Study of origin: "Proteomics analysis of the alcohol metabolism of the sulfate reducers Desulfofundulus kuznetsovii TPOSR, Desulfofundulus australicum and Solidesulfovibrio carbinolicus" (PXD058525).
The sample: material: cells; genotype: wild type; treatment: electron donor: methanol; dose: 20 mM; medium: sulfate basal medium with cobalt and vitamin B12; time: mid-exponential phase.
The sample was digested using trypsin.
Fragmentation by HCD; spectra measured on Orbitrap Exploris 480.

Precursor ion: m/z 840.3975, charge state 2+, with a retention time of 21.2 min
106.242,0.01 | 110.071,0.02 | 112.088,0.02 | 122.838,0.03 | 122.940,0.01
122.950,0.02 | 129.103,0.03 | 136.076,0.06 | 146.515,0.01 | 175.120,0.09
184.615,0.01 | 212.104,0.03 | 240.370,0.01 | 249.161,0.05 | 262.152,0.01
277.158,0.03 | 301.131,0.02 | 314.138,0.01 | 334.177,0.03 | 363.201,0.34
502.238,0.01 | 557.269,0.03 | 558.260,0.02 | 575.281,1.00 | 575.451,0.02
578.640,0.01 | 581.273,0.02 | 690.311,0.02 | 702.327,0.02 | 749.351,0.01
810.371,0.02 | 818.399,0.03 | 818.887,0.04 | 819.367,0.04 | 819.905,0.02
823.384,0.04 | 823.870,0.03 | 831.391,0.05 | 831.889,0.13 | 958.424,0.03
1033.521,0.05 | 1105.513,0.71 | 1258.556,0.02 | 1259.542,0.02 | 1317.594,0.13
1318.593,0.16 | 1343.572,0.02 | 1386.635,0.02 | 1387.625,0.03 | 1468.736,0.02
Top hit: YLGANWREDPDTSR, 0.99
Chemical formula: C72H106N22O25
Theoretical neutral mass: 1678.7699 Da
Intensity explained: 83%
Bonds covered: 8 of 13
Source protein: Alpha-glucan phosphorylase (C3Y92_19675, A0A4P6HPV6)
Location: 428-441
Order taken from the database: Y1-L2, A4-N5, W6-E8, P10-D11
Peak annotations: 112.088 imm. R-NH3 | 136.076 imm. Y | 175.120 y(1) | 249.161 a(2) | 262.152 y(2) | 277.158 b(2) | 301.131 int NW | 314.138 int PDT | 334.177 b(3) | 363.201 y(3) | 502.238 b(5)-NH3 | 557.269 y(5)-H2O | 558.260 y(5)-NH3 | 575.281 y(5) | 581.273 y(9)(2+) | 690.311 y(6) | 702.327 y(12)(2+) | 831.391 prec-H2O(2+) | 831.889 prec-NH3(2+) | 958.424 y(8)-NH3 | 1105.513 b(9) | 1258.556 y(10)-NH3 | 1317.594 b(11) | 1318.593 b(11) isotope